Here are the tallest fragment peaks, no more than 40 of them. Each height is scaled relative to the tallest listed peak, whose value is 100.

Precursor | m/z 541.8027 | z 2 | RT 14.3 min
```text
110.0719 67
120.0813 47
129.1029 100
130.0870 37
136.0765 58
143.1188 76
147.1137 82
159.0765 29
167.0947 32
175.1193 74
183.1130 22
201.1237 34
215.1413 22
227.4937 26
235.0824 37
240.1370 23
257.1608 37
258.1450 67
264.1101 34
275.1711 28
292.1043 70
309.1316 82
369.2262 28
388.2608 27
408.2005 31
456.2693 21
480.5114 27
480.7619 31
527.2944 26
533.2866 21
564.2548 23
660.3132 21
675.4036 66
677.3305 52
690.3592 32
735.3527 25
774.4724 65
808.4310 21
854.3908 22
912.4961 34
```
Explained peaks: y1 +K (147.1137) | y2 +Q (275.1711) | y6 (675.4036) | y7 +V (774.4724) | y8(2+) +H (456.2693) | b2 +(cam)-NH (309.1316) | b3 +V (408.2005) | b7 (808.4310) | y1-H2O (129.1029) | y1-NH3 (130.0870) | y2-H2O (257.1608) | y2-NH3 (258.1450) | b2-NH3 (292.1043) | b5-H2O (564.2548) | b6-H2O (677.3305) | p-NH3(2+) (533.2866) | internal SI-H2O (183.1130) | internal SI (201.1237) | Imm-H (110.0719)
Shortlist:
* (cam)-NHVSSILQK, 0.80
* NH(cam)VSSILQK, 0.05
Too few site-determining ions to place the modification firmly.

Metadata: The protease here was trypsin. The measurements used Q Exactive HF as the mass spectrometer and HCD for fragmentation.